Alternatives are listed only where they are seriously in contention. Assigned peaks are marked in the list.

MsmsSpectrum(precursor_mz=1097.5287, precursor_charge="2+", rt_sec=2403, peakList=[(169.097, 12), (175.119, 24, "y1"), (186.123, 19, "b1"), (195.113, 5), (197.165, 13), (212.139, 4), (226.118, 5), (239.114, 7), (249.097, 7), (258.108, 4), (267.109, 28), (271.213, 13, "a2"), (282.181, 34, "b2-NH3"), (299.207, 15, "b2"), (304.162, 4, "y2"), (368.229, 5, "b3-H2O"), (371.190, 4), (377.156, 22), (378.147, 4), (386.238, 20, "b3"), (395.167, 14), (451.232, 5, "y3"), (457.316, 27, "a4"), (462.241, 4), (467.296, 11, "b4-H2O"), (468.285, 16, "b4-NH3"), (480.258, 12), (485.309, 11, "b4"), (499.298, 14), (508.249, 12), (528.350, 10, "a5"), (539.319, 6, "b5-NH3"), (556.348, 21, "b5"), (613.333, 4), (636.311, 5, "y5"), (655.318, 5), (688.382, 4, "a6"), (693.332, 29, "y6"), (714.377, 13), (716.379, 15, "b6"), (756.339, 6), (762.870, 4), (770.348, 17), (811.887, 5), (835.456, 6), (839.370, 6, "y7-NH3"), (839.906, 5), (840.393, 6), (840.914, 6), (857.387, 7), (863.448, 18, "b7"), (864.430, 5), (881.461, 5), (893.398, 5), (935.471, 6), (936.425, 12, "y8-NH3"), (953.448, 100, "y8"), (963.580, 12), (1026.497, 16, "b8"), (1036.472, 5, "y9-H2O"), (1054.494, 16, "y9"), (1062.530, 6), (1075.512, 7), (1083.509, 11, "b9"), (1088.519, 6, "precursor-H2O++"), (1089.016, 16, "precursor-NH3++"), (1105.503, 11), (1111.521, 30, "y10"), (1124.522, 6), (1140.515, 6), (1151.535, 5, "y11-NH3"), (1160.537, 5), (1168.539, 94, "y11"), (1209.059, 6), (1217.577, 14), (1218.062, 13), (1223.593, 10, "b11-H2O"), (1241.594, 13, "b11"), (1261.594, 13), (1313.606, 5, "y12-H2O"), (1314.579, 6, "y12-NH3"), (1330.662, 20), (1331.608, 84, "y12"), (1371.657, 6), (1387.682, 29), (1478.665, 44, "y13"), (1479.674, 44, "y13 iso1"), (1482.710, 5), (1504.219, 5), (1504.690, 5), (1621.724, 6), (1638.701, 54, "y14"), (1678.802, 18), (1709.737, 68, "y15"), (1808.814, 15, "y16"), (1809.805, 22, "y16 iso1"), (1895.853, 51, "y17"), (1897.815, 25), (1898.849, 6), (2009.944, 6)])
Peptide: [+57.0215]-KLSVAC[+57.0215]FYGGTPYGGQFER
Match confidence: 85%
Could also be: n/a
Precursor mass error: +5.2 ppm; Explained intensity: 68%; Cleavages seen: 16 of 18; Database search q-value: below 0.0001; Organism: Homo sapiens; Residues the ladder does not order: P12-Y13, G15-Q16

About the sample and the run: Derived from Homo sapiens. Sample details: strain: HEK293T; material: cells; treatment: paclitaxel (mitotic arrest); time: mitosis; medium: DMEM with 10% fetal bovine serum; extract: anti-FLAG immunoprecipitation, in-gel digest. Cleavage enzyme: trypsin. Mass spectrometer: Q Exactive HF. Fragmentation method: HCD.